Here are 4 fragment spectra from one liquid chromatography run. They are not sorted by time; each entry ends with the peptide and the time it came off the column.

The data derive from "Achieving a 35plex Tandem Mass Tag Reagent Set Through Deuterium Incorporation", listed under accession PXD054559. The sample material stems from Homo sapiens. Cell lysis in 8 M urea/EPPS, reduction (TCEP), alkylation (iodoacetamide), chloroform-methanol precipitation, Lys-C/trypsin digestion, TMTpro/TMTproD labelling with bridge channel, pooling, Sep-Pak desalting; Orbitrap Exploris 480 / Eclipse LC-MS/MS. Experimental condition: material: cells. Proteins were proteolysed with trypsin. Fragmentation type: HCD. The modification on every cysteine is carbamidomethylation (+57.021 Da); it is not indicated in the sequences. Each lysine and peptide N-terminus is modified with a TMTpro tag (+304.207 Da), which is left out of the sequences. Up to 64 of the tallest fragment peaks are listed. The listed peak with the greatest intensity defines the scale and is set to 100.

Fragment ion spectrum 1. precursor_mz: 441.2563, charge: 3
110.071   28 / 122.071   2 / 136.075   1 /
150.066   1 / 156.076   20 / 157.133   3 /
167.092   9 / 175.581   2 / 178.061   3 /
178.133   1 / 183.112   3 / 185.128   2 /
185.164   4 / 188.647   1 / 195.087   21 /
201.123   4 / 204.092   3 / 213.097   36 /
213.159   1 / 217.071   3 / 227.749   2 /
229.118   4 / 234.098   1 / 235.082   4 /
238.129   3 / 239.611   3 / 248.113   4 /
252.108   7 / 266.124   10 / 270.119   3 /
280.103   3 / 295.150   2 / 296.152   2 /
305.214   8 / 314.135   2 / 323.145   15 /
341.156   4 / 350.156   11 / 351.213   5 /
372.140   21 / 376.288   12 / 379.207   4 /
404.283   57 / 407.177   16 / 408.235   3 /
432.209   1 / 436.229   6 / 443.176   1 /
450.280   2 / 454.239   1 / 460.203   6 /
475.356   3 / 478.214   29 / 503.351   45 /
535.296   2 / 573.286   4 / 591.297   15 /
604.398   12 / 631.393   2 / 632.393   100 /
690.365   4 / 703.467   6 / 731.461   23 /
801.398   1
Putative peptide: VVEVLAGHGH
Estimated confidence: almost certain
Lower-ranked matches: none found
Labelled peaks: 156.076: y1 | 213.097: y2 | 350.156: y3 | 175.581: y3(2+) | 407.177: y4 | 204.092: y4(2+) | 478.214: y5 | 239.611: y5(2+) | 591.297: y6 | 296.152: y6(2+) | 690.365: y7 | 404.283: b1 | 503.351: b2 | 632.393: b3 | 731.461: b4 | 195.087: y2-18 | 801.398: y8-18 | 376.288: a1 | 475.356: a2 | 604.398: a3 | 703.467: a4 | 157.133: internal-LA-28 | 185.128: internal-LA | 185.164: internal-VL-28 | 201.123: internal-VE-28 | 213.159: internal-VL | 229.118: internal-VE | 252.108: internal-GHG | 266.124: internal-AGH | 323.145: internal-AGHG | 379.207: internal-LAGH | 110.071: imm. H | 305.214: whole tag
Recorded at 37.2 min

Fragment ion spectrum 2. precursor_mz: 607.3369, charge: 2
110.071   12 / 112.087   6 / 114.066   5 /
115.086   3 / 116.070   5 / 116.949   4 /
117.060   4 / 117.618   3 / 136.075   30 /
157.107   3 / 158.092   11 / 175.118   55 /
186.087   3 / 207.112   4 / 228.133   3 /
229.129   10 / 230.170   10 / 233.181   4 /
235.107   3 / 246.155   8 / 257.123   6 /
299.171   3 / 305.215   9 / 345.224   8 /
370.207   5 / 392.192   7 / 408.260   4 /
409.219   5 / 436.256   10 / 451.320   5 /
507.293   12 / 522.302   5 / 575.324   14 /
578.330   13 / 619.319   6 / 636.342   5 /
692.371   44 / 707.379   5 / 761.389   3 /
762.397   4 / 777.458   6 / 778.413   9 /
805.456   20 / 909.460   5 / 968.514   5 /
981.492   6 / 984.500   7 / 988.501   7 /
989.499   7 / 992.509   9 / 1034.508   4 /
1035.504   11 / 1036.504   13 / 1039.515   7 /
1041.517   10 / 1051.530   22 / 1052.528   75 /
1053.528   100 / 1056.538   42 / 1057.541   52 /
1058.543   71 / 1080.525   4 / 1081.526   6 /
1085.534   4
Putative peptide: MAANLYAR
Estimated confidence: almost certain
Lower-ranked matches: none found
Labelled peaks: 175.118: y1 | 246.155: y2 | 409.219: y3 | 522.302: y4 | 636.342: y5 | 707.379: y6 | 778.413: y7 | 436.256: b1 | 507.293: b2 | 578.330: b3 | 692.371: b4 | 805.456: b5 | 968.514: b6 | 157.107: y1-18 | 158.092: y1-17 | 229.129: y2-17 | 392.192: y3-17 | 619.319: y5-17 | 761.389: y7-17 | 408.260: a1 | 777.458: a5 | 257.123: internal-AAN | 299.171: internal-ANL | 370.207: internal-AANL | 112.087: imm. R-17 | 136.075: imm. Y | 305.215: whole tag
Recorded at 30.1 min

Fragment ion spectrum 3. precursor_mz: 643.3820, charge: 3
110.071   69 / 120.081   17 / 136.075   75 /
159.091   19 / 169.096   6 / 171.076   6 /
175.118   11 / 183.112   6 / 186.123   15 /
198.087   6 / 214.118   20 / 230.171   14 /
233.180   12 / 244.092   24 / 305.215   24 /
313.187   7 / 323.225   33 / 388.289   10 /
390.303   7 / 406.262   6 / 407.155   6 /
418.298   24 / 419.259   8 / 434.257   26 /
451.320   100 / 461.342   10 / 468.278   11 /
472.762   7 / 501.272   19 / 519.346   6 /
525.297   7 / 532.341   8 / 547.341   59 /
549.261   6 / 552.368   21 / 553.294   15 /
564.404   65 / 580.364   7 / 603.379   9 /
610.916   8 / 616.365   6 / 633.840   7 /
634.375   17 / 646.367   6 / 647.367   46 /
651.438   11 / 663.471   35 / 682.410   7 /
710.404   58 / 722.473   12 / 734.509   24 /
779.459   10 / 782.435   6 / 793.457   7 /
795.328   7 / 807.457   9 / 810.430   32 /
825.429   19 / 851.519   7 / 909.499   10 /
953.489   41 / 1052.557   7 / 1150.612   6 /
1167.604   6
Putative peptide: EIYN(deam)QVNVVLK
Estimated confidence: almost certain
Lower-ranked matches: none found
Labelled peaks: 451.320: y1 | 564.404: y2 | 663.471: y3 | 434.257: b1 | 547.341: b2 | 710.404: b3 | 825.429: b4 | 953.489: b5 | 1052.557: b6 | 406.262: a1 | 519.346: a2 | 682.410: a3 | 186.123: internal-VN-28 | 214.118: internal-VN | 244.092: internal-N(deam)Q | 313.187: internal-VNV | 407.155: internal-YN(deam)Q | 136.075: imm. Y | 305.215: whole tag
Recorded at 64.4 min

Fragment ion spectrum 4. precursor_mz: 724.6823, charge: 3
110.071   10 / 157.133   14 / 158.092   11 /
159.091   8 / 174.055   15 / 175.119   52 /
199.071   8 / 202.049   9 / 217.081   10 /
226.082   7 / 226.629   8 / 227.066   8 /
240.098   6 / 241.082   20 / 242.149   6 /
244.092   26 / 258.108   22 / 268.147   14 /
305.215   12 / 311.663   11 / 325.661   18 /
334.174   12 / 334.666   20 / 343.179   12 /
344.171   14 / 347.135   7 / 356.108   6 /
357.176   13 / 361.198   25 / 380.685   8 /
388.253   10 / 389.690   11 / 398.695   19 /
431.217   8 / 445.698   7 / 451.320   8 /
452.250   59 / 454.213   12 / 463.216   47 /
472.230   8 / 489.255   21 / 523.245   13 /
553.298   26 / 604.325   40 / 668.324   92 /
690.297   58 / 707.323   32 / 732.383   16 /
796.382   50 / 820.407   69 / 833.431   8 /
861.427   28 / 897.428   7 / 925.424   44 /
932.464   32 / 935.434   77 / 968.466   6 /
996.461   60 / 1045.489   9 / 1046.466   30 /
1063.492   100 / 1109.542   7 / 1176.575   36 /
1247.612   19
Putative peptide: M(ox)TDQEAIQDLW(diox)QWR
Estimated confidence: highly likely
Lower-ranked matches: none found
Labelled peaks: 175.119: y1 | 361.198: y2 | 489.255: y3 | 707.323: y4 | 820.407: y5 | 935.434: y6 | 1063.492: y7 | 1176.575: y8 | 1247.612: y9 | 452.250: b1 | 553.298: b2 | 668.324: b3 | 796.382: b4 | 925.424: b5 | 996.461: b6 | 1109.542: b7 | 158.092: y1-17 | 344.171: y2-17 | 472.230: y3-17 | 690.297: y4-17 | 1045.489: y7-18 | 1046.466: y7-17 | 523.245: y7-18(2+) | 604.325: b3-64 | 732.383: b4-64 | 861.427: b5-64 | 932.464: b6-64 | 897.428: a5 | 968.466: a6 | 199.071: internal-TD-18 | 217.081: internal-TD | 240.098: internal-QE-18 | 242.149: internal-IQ | 244.092: internal-DQ | 258.108: internal-QE | 347.135: internal-W(diox)Q | 357.176: internal-IQD | 159.091: imm. W | 305.215: whole tag
Recorded at 78.3 min